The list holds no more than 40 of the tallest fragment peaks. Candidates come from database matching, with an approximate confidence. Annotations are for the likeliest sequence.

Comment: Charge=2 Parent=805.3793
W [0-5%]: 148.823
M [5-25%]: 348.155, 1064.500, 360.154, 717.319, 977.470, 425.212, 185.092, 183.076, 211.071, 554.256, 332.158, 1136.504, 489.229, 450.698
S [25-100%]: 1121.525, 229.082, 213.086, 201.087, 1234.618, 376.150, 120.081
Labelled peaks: 425.212 = y3 +YSR; 554.256 = y4 +E; 717.319 = y5 +Y; 977.470 = y7 +FL; 1064.500 = y8 +S; 1121.525 = y9 +G; 1234.618 = y10 +L; 229.082 = b2 +[Acetyl]-DA; 376.150 = b3 +F; 489.229 = b4 +L; 211.071 = b2-H2O; 201.087 = a2; 348.155 = a3; 120.081 = immonium F
Putative peptide: [Acetyl]-DAFLGSFLYEYSR
Confidence in the match: fairly confident
Chemical formula: C76H104N16O23
Precursor mass error: -1.2 ppm
Backbone bonds with an ion: 8 of 12
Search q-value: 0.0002
Protein match: Albumin (ALB, P02769)
Protein positions: 347-359
Protein's organism: Bos taurus
Order taken from the database: D1-A2, F7-L8, Y11-R13

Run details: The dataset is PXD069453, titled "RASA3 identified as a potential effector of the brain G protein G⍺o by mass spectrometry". Organism of origin: Mus musculus. The sample: material: whole brain lysate immunoprecipitate; treatment: anti-Gαo IP, GTPγS; dose: 100 µM nucleotide; extract: gel plug in-gel tryptic digest. The proteins underwent trypsin digestion. Analysis was carried out on Q Exactive Plus.